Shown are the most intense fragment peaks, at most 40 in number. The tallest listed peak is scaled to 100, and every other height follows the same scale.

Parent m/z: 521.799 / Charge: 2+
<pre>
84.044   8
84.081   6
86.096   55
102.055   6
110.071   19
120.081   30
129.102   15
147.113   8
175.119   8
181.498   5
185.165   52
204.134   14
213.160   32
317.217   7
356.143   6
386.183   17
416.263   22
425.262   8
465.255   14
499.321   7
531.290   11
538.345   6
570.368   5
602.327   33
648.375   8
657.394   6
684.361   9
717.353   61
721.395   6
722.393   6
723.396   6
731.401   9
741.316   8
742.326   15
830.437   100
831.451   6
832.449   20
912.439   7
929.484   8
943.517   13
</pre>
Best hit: VLLDADGALR
P(correct): 99%
Other candidates: none close
Modifications: none
Formula: C45H79N13O15
Calculated mass: 1041.5819 Da
Explained intensity: 58%
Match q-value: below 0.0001
Stretches of unproven order: A8-L9
Peak annotations:
86.096 Imm-L/I
175.119 y1
185.165 a2
213.160 b2
416.263 y4
531.290 y5
602.327 y6
684.361 b7
717.353 y7
830.437 y8
943.517 y9
Probably co-isolated: TFHPEEVSAM(+15.99)VLGK, 3+, precursor 520.93. Ions: y1 147.113, y2 204.134, y3 317.217, b3 386.183, y7 721.395, b6 741.316

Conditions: The sample analysed here came from Toxoplasma gondii ME49. Bead-bound proteins boiled in reducing buffer, partly separated on 12% Bis-Tris gel, Coomassie-stained, excised, reduced, alkylated, trypsin-digested in gel; 2 h C18 nanoLC on Orbitrap Eclipse, data-dependent HCD MS2. Experimental condition: strain: ME49; extract: in-gel tryptic digest. Proteins were subjected to digestion with trypsin. For these measurements the instrument was Orbitrap Eclipse.